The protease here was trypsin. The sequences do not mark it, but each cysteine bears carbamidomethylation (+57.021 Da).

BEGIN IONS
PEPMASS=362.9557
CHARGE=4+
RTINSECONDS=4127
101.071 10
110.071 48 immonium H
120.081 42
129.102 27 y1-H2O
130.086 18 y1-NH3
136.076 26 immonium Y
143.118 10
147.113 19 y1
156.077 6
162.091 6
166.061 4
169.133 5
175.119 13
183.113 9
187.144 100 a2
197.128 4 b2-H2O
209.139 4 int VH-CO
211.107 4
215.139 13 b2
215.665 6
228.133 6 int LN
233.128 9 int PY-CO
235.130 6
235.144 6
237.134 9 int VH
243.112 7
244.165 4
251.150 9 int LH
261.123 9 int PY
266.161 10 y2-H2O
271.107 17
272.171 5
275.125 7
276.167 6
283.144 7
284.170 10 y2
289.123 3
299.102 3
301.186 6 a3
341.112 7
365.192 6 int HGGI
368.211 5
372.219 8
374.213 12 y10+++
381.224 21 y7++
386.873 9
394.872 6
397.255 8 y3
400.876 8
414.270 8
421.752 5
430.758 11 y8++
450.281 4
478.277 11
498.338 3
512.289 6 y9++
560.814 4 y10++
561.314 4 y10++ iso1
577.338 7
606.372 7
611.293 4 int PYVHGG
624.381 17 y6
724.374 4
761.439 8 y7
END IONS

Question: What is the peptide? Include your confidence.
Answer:
  TLNPYVHGGILHK (99%)

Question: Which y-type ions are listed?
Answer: y1, y2, y3, y6, y7, y8, y9 and y10.